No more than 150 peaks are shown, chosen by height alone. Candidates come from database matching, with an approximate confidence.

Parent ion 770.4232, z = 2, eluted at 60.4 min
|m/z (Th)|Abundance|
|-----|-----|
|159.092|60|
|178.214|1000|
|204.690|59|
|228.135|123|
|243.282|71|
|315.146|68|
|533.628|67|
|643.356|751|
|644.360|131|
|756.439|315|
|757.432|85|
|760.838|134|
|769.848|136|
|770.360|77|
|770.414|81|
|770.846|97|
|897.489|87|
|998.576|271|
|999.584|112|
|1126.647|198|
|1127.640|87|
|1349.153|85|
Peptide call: LNWQK(+114.04)LPSNVAR
Estimated confidence: 90%
Other candidates: -
Error: +0.1 ppm
Protein: Inverted formin-2 (INF2, Q27J81)
Species: Homo sapiens
Observed mass: 1538.832 Da
Assigned peaks: 159.092 is W immonium | 228.135 is b2 | 315.146 is internal WQ | 643.356 is y6 | 644.360 is y6+i | 756.439 is y7 | 897.489 is b6 | 998.576 is y8 | 999.584 is y8+i | 1126.647 is y9

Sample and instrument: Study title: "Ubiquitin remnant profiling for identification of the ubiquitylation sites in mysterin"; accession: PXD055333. The sample was prepared from Homo sapiens. Enzyme used for proteolysis: trypsin. Setup: Orbitrap Fusion Lumos, HCD.